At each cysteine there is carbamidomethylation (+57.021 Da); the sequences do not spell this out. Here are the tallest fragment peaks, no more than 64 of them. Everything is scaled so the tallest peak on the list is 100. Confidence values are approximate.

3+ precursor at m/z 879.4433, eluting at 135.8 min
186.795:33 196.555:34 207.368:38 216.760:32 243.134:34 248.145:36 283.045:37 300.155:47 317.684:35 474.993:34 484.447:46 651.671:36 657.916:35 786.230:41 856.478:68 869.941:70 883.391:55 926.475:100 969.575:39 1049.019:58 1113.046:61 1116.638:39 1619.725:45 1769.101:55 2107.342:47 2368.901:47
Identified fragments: 300.16 is b3, 856.48 is y6, 869.94 is y14(2+), 926.48 is y15(2+)
Call: GLELEAGDLPPQMSLNDWPELRR (0.60)
Measured neutral mass: 2635.308 Da

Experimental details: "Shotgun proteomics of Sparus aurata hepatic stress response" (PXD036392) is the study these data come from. Organism of origin: Sparus aurata. Sample conditions: material: liver; trial: net handling; time: 45 days. The proteins were cleaved with trypsin. Spectra from Q Exactive.